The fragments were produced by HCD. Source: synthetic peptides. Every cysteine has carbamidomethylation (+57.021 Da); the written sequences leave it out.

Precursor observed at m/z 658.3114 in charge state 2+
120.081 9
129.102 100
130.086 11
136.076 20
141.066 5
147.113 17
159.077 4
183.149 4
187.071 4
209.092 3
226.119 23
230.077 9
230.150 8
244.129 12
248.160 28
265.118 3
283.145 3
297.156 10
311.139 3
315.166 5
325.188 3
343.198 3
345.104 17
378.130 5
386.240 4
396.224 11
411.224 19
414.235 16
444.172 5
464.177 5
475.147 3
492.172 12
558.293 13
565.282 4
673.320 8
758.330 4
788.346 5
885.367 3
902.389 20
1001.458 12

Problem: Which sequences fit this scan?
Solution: {"ADKVNDDFYTK": "secure"}

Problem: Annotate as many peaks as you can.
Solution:
129.102  y1-H2O+
248.160  y2+
902.389  y7+
136.076  Y immonium
411.224  y3+
345.104  int(NDD)
147.113  y1+
414.235  b4+
558.293  y4+
1001.458  y8+
244.129  int(DK)
492.172  int(NDDF)
130.086  y1-NH3+
396.224  b4-H2O+
297.156  b3-H2O+
230.077  int(ND)
120.081  F immonium
673.320  y5+
230.150  y2-H2O+
788.346  y6+
315.166  b3+
444.172  int(VNDD)
378.130  int(DDF)
187.071  b2+
758.330  b7+
159.077  a2+
386.240  a4+
565.282  y9++
885.367  y7-NH3+
265.118  int(YT)
343.198  int(DKV)
311.139  int(FY)
283.145  int(FY-CO)